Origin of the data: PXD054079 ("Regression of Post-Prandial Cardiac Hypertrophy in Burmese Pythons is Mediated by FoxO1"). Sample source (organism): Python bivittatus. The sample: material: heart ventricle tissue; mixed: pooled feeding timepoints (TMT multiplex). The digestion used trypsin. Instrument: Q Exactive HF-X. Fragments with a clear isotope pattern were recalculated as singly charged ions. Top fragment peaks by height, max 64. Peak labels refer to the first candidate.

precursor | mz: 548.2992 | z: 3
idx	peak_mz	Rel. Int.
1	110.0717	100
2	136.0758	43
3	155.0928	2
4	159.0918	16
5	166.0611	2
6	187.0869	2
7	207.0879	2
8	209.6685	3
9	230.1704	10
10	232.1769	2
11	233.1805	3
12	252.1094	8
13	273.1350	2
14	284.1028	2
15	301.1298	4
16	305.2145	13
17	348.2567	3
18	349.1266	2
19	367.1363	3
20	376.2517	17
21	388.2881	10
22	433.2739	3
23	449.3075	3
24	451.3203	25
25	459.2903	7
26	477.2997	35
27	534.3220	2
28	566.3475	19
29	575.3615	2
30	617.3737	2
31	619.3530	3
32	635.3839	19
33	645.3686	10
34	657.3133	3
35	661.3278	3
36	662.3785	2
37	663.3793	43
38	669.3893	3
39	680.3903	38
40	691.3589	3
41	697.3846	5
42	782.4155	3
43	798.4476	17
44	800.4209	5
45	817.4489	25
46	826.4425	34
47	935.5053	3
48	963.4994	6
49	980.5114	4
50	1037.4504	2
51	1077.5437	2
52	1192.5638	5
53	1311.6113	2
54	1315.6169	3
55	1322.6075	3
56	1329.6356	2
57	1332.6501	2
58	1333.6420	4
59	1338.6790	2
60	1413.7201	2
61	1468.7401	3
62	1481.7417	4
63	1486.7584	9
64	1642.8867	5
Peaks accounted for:
451.32 → y1 +K[+304.2071]
566.35 → y2 +D
680.39 → y3 +N
817.45 → y4 +H
980.51 → y5 +Y
376.25 → b1 +[+304.2071]-A
477.30 → b2 +T
663.38 → b3 +W
826.44 → b4 +Y
963.50 → b5 +H
1077.54 → b6 +N
1192.56 → b7 +D
662.38 → y3-H2O
800.42 → y4-NH3
459.29 → b2-H2O
645.37 → b3-H2O
348.26 → a1
449.31 → a2
635.38 → a3
798.45 → a4
935.51 → a5
1642.89 → prec
252.11 → int(HN)
273.14 → int(YH-CO)
301.13 → int(YH)
367.14 → int(HND)
110.07 → H immonium
136.08 → Y immonium
159.09 → W immonium
305.21 → cleaved tag
Rank 1: [+304.2071]-ATWYHNDK[+304.2071] [secure]
Molecular formula: C63[13C]14H113N15[15N]4O20 | Theoretical neutral mass: 1641.8760 Da | Share of listed intensity explained: 83% | Bonds covered: 7 of 7 | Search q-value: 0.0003 | Organism: Python bivittatus | Observed mass: 1641.876 Da | Order taken from the database: none